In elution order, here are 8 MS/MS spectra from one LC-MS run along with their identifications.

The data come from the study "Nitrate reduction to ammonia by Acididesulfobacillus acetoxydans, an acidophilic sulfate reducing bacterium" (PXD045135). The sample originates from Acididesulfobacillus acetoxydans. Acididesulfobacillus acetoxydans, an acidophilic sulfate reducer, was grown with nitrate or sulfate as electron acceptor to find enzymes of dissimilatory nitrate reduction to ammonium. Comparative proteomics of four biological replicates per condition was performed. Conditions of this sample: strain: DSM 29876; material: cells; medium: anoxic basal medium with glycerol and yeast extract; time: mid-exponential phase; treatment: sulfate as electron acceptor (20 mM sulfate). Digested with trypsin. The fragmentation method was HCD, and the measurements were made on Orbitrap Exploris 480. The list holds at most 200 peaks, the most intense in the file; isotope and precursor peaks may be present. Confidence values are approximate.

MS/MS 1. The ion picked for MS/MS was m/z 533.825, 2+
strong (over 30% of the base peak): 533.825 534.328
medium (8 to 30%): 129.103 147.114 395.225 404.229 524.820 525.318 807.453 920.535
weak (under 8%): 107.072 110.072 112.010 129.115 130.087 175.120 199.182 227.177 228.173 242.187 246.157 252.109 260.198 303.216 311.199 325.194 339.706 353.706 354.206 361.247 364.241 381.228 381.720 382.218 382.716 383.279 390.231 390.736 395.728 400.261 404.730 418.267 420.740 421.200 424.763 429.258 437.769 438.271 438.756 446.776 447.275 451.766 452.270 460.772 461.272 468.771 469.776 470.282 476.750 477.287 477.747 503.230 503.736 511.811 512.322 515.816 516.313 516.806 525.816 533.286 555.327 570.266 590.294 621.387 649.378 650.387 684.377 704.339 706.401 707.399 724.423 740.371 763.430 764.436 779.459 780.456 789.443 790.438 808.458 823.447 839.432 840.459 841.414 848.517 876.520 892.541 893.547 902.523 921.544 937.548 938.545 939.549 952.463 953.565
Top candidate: LIREHGTLK
P(correct): 0.99
Alternative assignments: none in contention
Share of listed intensity explained: 80%; Bond coverage: 8 of 8
Annotated peaks:
- 147.114: y_1
- 260.198: y_2
- 361.247: y_3
- 418.267: y_4
- 555.327: y_5
- 684.377: y_6
- 420.740: y_7^2
- 953.565: y_8
- 477.287: y_8^2
- 227.177: b_2
- 383.279: b_3
- 512.322: b_4
- 649.378: b_5
- 325.194: b_5^2
- 706.401: b_6
- 353.706: b_6^2
- 807.453: b_7
- 404.229: b_7^2
- 920.535: b_8
- 460.772: b_8^2
- 129.103: y_1-H2O
- 130.087: y_1-NH3
- 242.187: y_2-H2O
- 400.261: y_4-H2O
- 823.447: y_7-NH3
- 468.771: y_8-NH3^2
- 789.443: b_7-H2O
- 395.225: b_7-H2O^2
- 902.523: b_8-H2O
- 451.766: b_8-H2O^2
- 199.182: a_2
- 621.387: a_5
- 779.459: a_7
- 892.541: a_8
- 524.820: prec-H2O^2
- 533.825: prec^2
- 110.072: imm H
- 129.115: imm R
- 354.206: b_6^2 M+1
- 395.728: b_7-H2O^2 M+1
- 404.730: b_7^2 M+1
- 452.270: b_8-H2O^2 M+1
- 461.272: b_8^2 M+1
- 525.318: prec-H2O^2 M+1
- 525.816: prec-H2O^2 M+2
- 534.328: prec^2 M+1
- 650.387: b_5 M+1
- 707.399: b_6 M+1
- 780.456: a_7 M+1
- 808.458: b_7 M+1
- 893.547: a_8 M+1
- 921.544: b_8 M+1

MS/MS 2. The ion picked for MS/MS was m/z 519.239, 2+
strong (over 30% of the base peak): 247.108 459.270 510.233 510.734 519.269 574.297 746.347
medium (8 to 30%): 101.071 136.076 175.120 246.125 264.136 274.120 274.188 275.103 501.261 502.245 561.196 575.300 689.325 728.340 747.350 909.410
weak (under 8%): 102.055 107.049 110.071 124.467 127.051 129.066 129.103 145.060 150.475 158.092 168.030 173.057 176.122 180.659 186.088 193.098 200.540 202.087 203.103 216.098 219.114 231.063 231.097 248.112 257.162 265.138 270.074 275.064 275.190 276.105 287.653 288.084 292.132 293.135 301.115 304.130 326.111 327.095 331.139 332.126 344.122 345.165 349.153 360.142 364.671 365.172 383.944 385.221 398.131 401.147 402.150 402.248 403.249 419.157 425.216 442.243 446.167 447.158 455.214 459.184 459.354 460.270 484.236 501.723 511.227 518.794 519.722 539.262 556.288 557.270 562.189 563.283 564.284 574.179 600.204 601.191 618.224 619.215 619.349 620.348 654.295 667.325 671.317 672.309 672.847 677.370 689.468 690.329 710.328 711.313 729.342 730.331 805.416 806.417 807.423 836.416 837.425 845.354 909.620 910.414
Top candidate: QYGDDGQVR
P(correct): 0.99
Alternative assignments: none in contention
Share of listed intensity explained: 71%; Bond coverage: 8 of 8
Annotated peaks:
- 175.120: y_1
- 274.188: y_2
- 402.248: y_3
- 459.270: y_4
- 574.297: y_5
- 287.653: y_5^2
- 689.325: y_6
- 345.165: y_6^2
- 746.347: y_7
- 909.410: y_8
- 455.214: y_8^2
- 292.132: b_2
- 349.153: b_3
- 158.092: y_1-NH3
- 257.162: y_2-NH3
- 385.221: y_3-NH3
- 442.243: y_4-NH3
- 556.288: y_5-H2O
- 557.270: y_5-NH3
- 671.317: y_6-H2O
- 728.340: y_7-H2O
- 364.671: y_7-H2O^2
- 274.120: b_2-H2O
- 275.103: b_2-NH3
- 331.139: b_3-H2O
- 332.126: b_3-NH3
- 446.167: b_4-H2O
- 447.158: b_4-NH3
- 561.196: b_5-H2O
- 618.224: b_6-H2O
- 845.354: b_8-H2O
- 101.071: a_1
- 264.136: a_2
- 510.233: prec-H2O^2
- 145.060: internal GD-CO
- 173.057: internal GD
- 186.088: internal GQ
- 231.063: internal DD
- 288.084: internal GDD
- 301.115: internal DGQ
- 136.076: imm Y
- 176.122: y_1 M+1
- 265.138: a_2 M+1
- 275.190: y_2 M+1
- 276.105: b_2-NH3 M+1
- 293.135: b_2 M+1
- 365.172: y_7-H2O^2 M+1
- 403.249: y_3 M+1
- 460.270: y_4 M+1
- 510.734: prec-H2O^2 M+1
- 575.300: y_5 M+1
- 690.329: y_6 M+1
- 729.342: y_7-H2O M+1
- 747.350: y_7 M+1
- 910.414: y_8 M+1

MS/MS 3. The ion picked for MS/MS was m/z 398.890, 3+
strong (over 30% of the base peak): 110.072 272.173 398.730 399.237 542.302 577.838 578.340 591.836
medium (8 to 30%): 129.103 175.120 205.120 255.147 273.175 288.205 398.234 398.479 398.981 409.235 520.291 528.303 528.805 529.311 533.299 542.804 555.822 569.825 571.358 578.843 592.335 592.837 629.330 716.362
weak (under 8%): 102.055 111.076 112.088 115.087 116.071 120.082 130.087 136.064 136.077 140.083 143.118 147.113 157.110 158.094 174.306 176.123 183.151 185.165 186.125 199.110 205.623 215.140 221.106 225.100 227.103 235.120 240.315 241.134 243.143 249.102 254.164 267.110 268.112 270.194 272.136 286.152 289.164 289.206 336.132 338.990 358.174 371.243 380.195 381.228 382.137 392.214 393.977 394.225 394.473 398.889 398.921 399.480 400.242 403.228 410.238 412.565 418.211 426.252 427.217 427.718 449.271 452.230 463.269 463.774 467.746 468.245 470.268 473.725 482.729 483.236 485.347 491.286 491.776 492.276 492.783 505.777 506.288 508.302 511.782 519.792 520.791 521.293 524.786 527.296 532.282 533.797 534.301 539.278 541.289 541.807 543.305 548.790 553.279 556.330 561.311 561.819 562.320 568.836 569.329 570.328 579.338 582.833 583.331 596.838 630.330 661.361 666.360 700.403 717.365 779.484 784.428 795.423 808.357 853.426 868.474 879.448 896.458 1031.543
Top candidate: LGKTELTYNR
P(correct): 0.90
Alternative assignments: none in contention
Share of listed intensity explained: 6%; Bond coverage: 7 of 9
Annotated peaks:
- 175.120: y_1
- 289.164: y_2
- 452.230: y_3
- 553.279: y_4
- 666.360: y_5
- 896.458: y_7
- 541.289: y_9^2
- 157.110: y_1-H2O
- 158.094: y_1-NH3
- 272.136: y_2-NH3
- 532.282: y_9-H2O^2
- 143.118: a_2
- 398.889: prec^3
- 102.055: imm E
- 112.088: imm R-NH3
- 136.077: imm Y
- 176.123: y_1 M+1
Likely also present: RLEAGLREGTVHPR (4+, m/z 398.48): b_2 270.194, y_2 272.173, b_3 399.237, y_3 409.235, y_4 508.302, b_5 527.296

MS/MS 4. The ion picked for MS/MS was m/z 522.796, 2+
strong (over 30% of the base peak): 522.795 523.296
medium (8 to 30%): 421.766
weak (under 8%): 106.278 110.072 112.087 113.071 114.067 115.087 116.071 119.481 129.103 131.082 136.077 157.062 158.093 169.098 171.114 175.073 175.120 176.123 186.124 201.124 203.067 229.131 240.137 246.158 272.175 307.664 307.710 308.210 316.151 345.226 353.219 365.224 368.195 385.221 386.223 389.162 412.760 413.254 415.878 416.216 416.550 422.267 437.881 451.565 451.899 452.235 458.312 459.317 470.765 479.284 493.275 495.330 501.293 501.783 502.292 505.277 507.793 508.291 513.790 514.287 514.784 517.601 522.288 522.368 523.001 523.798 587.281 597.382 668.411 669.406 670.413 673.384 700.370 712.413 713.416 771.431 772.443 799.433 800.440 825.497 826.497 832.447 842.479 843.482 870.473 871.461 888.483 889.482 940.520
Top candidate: SDIDRLVAR
P(correct): 0.99
Alternative assignments: none in contention
Share of listed intensity explained: 91%; Bond coverage: 8 of 8
Annotated peaks:
- 175.120: y_1
- 246.158: y_2
- 345.226: y_3
- 458.312: y_4
- 307.710: y_5^2
- 365.224: y_6^2
- 421.766: y_7^2
- 479.284: y_8^2
- 203.067: b_2
- 316.151: b_3
- 587.281: b_5
- 700.370: b_6
- 799.433: b_7
- 870.473: b_8
- 158.093: y_1-NH3
- 229.131: y_2-NH3
- 597.382: y_5-NH3
- 712.413: y_6-NH3
- 825.497: y_7-NH3
- 412.760: y_7-H2O^2
- 413.254: y_7-NH3^2
- 940.520: y_8-NH3
- 470.765: y_8-NH3^2
- 175.073: a_2
- 842.479: a_8
- 513.790: prec-H2O^2
- 514.287: prec-NH3^2
- 522.795: prec^2
- 171.114: internal VA
- 385.221: internal IDR
- 112.087: imm R-NH3
- 176.123: y_1 M+1
- 308.210: y_5^2 M+1
- 422.267: y_7^2 M+1
- 459.317: y_4 M+1
- 514.784: prec-NH3^2 M+1
- 523.296: prec^2 M+1
- 523.798: prec^2 M+2
- 713.416: y_6-NH3 M+1
- 800.440: b_7 M+1
- 826.497: y_7-NH3 M+1
- 843.482: a_8 M+1

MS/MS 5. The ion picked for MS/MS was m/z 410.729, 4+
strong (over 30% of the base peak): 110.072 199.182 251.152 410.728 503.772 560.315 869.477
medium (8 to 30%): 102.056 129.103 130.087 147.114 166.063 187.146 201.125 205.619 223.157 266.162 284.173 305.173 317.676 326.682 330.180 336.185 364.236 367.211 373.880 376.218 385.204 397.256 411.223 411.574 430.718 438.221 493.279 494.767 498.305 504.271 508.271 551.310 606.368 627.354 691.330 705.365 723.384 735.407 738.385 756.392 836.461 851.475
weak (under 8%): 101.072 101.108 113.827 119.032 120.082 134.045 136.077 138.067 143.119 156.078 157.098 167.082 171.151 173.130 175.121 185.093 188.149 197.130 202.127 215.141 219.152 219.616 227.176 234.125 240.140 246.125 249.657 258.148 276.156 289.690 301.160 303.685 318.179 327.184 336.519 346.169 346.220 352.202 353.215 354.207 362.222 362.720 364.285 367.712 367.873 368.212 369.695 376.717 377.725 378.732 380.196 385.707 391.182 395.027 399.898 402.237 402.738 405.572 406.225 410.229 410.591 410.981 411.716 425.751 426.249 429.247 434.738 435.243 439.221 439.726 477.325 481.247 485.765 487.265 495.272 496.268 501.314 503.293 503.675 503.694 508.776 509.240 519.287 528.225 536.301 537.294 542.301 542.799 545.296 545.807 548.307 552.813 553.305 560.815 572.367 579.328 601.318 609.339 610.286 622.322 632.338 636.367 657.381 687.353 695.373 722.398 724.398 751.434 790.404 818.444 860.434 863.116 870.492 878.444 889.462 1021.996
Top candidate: RGSHITVVVGDKKED
P(correct): 0.99
Alternative assignments: none in contention
Share of listed intensity explained: 31%; Bond coverage: 10 of 14
Annotated peaks:
- 134.045: y_1
- 391.182: y_3
- 519.287: y_4
- 691.330: y_6
- 346.169: y_6^2
- 790.404: y_7
- 889.462: y_8
- 494.767: y_9^2
- 330.180: y_9^3
- 545.296: y_10^2
- 301.160: b_3
- 438.221: b_4
- 219.616: b_4^2
- 551.310: b_5
- 276.156: b_5^2
- 326.682: b_6^2
- 751.434: b_7
- 376.218: b_7^2
- 251.152: b_7^3
- 425.751: b_8^2
- 284.173: b_8^3
- 485.765: y_9-H2O^2
- 536.301: y_10-H2O^2
- 705.365: y_13-NH3^2
- 317.676: b_6-H2O^2
- 367.211: b_7-H2O^2
- 410.229: a_4
- 406.225: prec-H2O^4
- 410.728: prec^4
- 352.202: internal HIT
- 429.247: internal GDKK
- 101.108: imm K
- 102.056: imm E
- 110.072: imm H
- 318.179: b_6-H2O^2 M+1
- 327.184: b_6^2 M+1
- 367.712: b_7-H2O^2 M+1
- 368.212: b_7-H2O^2 M+2
- 376.717: b_7^2 M+1
- 410.981: prec^4 M+1
- 439.221: b_4 M+1
- 495.272: y_9^2 M+1
Likely also present: LLHLEETLHK (3+, m/z 411.57): y_1 147.114, b_2 227.176, b_3 364.236, y_3 397.256, b_4 477.325, y_4 498.305, b_5 606.368, y_5 627.354, b_6 735.407, y_6 756.392, b_7 836.461, y_7 869.477

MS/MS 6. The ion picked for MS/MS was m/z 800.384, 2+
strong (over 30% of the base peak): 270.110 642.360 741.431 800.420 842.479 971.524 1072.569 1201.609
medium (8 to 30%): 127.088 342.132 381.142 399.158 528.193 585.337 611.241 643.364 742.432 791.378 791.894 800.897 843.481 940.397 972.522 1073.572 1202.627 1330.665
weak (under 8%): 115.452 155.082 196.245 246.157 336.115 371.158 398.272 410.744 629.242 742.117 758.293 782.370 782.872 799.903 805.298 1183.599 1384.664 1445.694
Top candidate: GPDEETETVGPEIAR
P(correct): 0.99
Alternative assignments: none in contention
Share of listed intensity explained: 75%; Bond coverage: 10 of 14
Annotated peaks:
- 246.157: y_2
- 585.337: y_5
- 642.360: y_6
- 741.431: y_7
- 842.479: y_8
- 971.524: y_9
- 1072.569: y_10
- 1201.609: y_11
- 1330.665: y_12
- 1445.694: y_13
- 155.082: b_2
- 270.110: b_3
- 399.158: b_4
- 528.193: b_5
- 629.242: b_6
- 758.293: b_7
- 1183.599: y_11-H2O
- 381.142: b_4-H2O
- 611.241: b_6-H2O
- 940.397: b_9-H2O
- 127.088: a_2
- 371.158: a_4
- 791.378: prec-H2O^2
- 342.132: internal PDE
- 643.364: y_6 M+1
- 742.432: y_7 M+1
- 843.481: y_8 M+1
- 972.522: y_9 M+1
- 1073.572: y_10 M+1

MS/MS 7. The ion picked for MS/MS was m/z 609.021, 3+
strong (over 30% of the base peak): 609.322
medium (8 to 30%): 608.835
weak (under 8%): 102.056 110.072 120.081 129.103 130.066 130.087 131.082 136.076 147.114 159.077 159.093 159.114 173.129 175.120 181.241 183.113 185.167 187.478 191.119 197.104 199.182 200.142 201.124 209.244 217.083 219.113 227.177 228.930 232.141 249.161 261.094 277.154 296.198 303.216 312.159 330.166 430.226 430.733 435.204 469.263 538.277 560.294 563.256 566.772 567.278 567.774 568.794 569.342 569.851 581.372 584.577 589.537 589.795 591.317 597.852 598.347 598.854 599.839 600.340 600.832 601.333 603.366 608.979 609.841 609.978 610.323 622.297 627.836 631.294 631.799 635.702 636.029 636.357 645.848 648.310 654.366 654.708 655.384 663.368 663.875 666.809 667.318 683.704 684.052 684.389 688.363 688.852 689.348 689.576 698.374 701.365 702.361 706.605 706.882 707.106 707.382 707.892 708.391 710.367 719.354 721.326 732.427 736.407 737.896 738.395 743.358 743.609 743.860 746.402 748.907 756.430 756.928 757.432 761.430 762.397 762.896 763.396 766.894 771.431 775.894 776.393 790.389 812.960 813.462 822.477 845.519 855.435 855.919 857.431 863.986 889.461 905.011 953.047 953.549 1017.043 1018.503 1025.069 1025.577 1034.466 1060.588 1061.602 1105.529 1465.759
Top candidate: VTIVSMGPPQAKEALRK
P(correct): 0.99
Alternative assignments: none in contention
Share of listed intensity explained: 14%; Bond coverage: 8 of 16
Annotated peaks:
- 147.114: y_1
- 303.216: y_2
- 569.342: y_10^2
- 597.852: y_11^2
- 663.368: y_12^2
- 706.882: y_13^2
- 756.430: y_14^2
- 812.960: y_15^2
- 201.124: b_2
- 688.363: b_7
- 129.103: y_1-H2O
- 130.087: y_1-NH3
- 200.142: y_3-NH3^2
- 654.366: y_12-H2O^2
- 698.374: y_13-NH3^2
- 183.113: b_2-H2O
- 296.198: b_3-H2O
- 173.129: a_2
- 102.056: imm E
- 663.875: y_12^2 M+1
- 707.382: y_13^2 M+1
- 756.928: y_14^2 M+1
- 757.432: y_14^2 M+2
- 813.462: y_15^2 M+1

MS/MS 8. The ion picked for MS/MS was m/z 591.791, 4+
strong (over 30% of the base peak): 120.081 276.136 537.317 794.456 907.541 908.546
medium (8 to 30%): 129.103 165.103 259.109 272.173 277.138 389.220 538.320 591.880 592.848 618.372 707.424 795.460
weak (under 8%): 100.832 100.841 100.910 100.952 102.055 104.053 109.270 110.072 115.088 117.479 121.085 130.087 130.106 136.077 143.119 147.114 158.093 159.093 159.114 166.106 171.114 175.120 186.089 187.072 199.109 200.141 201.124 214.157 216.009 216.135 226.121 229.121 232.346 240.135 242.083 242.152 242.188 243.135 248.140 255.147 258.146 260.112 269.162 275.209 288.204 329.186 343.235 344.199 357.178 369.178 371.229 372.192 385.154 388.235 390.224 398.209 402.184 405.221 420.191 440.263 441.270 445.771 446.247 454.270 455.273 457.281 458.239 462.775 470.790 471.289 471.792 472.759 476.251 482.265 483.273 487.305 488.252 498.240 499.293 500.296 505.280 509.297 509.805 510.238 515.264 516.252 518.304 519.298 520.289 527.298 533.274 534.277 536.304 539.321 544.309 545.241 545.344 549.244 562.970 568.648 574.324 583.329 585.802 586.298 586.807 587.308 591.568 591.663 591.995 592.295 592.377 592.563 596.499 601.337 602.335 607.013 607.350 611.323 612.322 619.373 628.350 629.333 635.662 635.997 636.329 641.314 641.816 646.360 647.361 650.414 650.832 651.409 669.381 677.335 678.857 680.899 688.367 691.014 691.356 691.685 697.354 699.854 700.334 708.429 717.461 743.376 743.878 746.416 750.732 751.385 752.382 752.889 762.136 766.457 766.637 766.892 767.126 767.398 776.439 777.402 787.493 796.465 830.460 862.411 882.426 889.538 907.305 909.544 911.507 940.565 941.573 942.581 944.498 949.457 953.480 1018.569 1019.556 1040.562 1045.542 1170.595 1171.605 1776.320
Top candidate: NAYNITAMSVEPEDFHKEIR
P(correct): 0.90
Alternative assignments: none in contention
Share of listed intensity explained: 9%; Bond coverage: 9 of 19
Annotated peaks:
- 175.120: y_1
- 288.204: y_2
- 545.344: y_4
- 944.498: y_7
- 472.759: y_7^2
- 1170.595: y_9
- 585.802: y_9^2
- 699.854: y_11^2
- 743.376: y_12^2
- 186.089: b_2
- 677.335: b_6
- 641.314: y_10-H2O^2
- 158.093: a_2
- 102.055: imm E
- 104.053: imm M
- 110.072: imm H
- 120.081: imm F
- 136.077: imm Y
- 121.085: imm F M+1
- 586.298: y_9^2 M+1
- 641.816: y_10-H2O^2 M+1
- 743.878: y_12^2 M+1
- 1171.605: y_9 M+1
Likely also present: FQLSGIPPAPR (2+, m/z 591.84): y_2 272.173, b_2 276.136, b_3 389.220, y_4 440.263, b_4 476.251, b_5 533.274, y_5 537.317, b_6 646.360, y_7 707.424, y_8 794.456, y_9 907.541, b_9 911.507